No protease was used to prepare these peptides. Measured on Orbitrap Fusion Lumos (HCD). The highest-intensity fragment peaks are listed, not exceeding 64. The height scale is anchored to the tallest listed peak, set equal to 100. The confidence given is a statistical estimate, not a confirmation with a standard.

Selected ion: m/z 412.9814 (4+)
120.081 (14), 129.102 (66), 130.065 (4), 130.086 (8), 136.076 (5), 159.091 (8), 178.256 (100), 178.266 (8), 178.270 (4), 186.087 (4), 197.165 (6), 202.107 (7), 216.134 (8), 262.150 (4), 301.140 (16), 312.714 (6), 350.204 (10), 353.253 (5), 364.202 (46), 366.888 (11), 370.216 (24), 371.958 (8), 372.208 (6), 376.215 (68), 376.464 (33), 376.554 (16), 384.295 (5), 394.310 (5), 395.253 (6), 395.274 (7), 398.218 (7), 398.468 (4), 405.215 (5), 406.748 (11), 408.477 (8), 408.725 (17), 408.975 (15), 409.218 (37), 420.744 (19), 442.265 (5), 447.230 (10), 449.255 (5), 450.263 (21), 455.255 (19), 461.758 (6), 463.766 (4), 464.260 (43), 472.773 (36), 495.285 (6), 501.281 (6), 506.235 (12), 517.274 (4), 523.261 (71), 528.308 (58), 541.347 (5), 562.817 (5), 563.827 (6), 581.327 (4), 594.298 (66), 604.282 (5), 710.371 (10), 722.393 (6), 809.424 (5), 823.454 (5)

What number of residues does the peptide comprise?
13 residues in total.

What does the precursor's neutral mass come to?
(m/z − 1.00728) × 4 = 1647.896 Da.

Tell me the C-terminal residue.
Phenylalanine [F].

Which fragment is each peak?
120.08: imm(F); 159.09: imm(W); 186.09: int AN; 216.13: int SK; 364.20: b5++; 395.25: b3-NH3+; 405.22: y7++; 408.48: p-H2O++++; 408.73: p-NH3++++; 408.98: p-NH3++++ iso1; 409.22: y3+; 420.74: b6++; 455.26: b7-H2O++; 461.76: y8++; 464.26: b7++; 506.24: y4-NH3+; 517.27: y9-H2O++; 523.26: y4+; 528.31: b8++; 563.83: b9++; 581.33: b4-NH3+; 594.30: y5+; 710.37: b5-NH3+; 722.39: y6+; 809.42: y7+; 823.45: b6-NH3+

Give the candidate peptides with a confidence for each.
RRVWELSKANSRF
How sure: confident, 99%

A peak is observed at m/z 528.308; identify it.
Peak m/z 528.308 -> b8++: the first 8 residues (RRVWELSK), charge 2+.